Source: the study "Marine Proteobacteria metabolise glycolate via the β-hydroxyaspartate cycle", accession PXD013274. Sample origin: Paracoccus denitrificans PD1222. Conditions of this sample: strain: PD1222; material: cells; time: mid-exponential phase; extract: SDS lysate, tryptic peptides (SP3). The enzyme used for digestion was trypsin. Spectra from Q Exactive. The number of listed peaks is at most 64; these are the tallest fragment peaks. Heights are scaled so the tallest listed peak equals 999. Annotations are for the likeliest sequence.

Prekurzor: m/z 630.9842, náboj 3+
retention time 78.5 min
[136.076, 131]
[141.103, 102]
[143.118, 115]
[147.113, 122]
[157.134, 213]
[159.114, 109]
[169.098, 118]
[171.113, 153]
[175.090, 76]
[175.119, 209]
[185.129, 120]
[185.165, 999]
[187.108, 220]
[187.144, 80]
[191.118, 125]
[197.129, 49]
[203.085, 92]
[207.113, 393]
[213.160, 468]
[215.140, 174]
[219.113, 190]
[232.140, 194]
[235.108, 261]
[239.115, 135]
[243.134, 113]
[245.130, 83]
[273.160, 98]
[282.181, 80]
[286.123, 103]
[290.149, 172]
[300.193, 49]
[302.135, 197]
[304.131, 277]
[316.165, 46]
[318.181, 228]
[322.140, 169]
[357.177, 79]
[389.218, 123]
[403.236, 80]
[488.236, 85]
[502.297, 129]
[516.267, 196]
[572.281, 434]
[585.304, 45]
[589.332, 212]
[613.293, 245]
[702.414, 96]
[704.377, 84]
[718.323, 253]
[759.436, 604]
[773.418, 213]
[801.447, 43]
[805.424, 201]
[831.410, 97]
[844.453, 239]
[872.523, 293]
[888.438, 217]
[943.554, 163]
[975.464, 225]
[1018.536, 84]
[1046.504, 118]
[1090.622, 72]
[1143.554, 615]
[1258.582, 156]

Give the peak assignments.
y1 (175.119) | y2 (232.140) | y4 (516.267) | y6 (718.323) | y7 (831.410) | y8 (888.438) | y9 (975.464) | y9 2+ (488.236) | y10 (1046.504) | y11 (1143.554) | y11 2+ (572.281) | y12 (1258.582) | b2 (213.160) | b3 (300.193) | b3-H2O (282.181) | a2 (185.165) | internal-SVD (302.135) | internal-SFS-H2O (304.131) | internal-SFS (322.140)

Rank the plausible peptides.
IVSFSVDPASGLSDFHGR, probability 0.99

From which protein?
Succinate--CoA ligase [ADP-forming] subunit beta (sucC, A1AZH7), residues 154 to 171.

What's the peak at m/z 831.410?
The ion y7 accounts for m/z 831.410: the last 7 residues (LSDFHGR), charge 1+.

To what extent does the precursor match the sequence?
Expected m/z 630.9830; deviation +1.9 ppm.